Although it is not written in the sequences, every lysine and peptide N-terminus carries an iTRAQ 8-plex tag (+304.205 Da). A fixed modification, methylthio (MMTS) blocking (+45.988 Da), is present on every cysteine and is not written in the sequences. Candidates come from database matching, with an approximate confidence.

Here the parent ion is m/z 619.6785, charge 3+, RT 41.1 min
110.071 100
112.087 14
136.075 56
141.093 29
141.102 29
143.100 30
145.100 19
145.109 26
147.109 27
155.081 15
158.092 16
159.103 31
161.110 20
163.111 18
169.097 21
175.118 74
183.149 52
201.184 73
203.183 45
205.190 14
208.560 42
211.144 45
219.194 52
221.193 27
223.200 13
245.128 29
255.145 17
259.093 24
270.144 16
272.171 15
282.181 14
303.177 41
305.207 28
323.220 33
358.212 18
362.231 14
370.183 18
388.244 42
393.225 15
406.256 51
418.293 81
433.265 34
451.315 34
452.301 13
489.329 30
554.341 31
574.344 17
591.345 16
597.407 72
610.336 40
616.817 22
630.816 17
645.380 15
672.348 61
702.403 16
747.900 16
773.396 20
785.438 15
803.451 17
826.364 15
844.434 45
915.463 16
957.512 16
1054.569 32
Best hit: TPAAGTPLATPTAMPR
Match confidence: 0.99
Modifications: only the fixed ones
Molecular formula: C74[13C]7H137N22[15N]O24S
Precursor mass error: +0.2 ppm
Intensity explained: 24%
Backbone bonds with an ion: 11 of 15
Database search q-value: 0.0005
Precursor neutral mass: 1856.014 Da
Order not fixed by the main ion series: P2-A3, P11-M14
Fragment matches: y1 175.118, y6 672.348, b1 406.256, y8 844.434, y10 1054.569, y7 773.396, y2-NH3 255.145, b3 574.344, b6 803.451, b5 702.403, y1-NH3 158.092, y9 957.512, internal ATP 270.144, b6-H2O 785.438, b4 645.380, y2 272.171, immonium R-NH3 112.087, internal PLA 282.181

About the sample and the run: The sample comes from Triticum aestivum. Flag leaf protein extracted in SDS buffer, chloroform/methanol precipitated, trypsin digested, reduced/alkylated (TCEP/MMTS), iTRAQ 8-plex labelled and pooled; high-pH C18 fractionation into 12 fractions; nanoLC C18 on Q Exactive HF, data-dependent MS/MS. Conditions of this sample: strain: near-isogenic line pair qDSI.4B.1-8; material: flag leaf; time: 7 days after anthesis; fraction: 8. Digestion enzyme: trypsin. The data come from Q Exactive HF.